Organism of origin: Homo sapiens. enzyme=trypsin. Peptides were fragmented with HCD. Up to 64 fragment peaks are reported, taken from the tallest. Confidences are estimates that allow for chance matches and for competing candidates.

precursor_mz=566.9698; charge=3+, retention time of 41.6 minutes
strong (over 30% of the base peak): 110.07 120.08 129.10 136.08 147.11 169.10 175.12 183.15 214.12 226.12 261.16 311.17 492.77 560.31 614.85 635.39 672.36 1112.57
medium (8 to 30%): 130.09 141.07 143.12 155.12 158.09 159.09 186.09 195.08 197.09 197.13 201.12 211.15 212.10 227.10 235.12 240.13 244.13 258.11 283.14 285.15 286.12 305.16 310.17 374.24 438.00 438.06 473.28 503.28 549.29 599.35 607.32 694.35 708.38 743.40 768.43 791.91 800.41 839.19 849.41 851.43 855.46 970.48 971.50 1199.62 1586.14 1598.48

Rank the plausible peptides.
- VNAADIEN(deam)RVLELNK | firm

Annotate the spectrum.
147.11 = y1+; 261.16 = y2+; 374.24 = y3+; 503.28 = y4+; 614.85 = y10++; 672.36 = y11++; 743.40 = y13++; 800.41 = y14++; 214.12 = b2+; 285.15 = b3+; 129.10 = y1-H2O+; 130.09 = y1-NH3+; 244.13 = y2-NH3+; 791.91 = y14-NH3++; 197.09 = b2-NH3+; 258.11 = AAD internal

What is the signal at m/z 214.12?
That peak, m/z 214.12, is b2+: the first 2 residues (VN), charge 1+.

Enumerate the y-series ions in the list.
y1, y2, y3, y4, y10, y11, y13 and y14.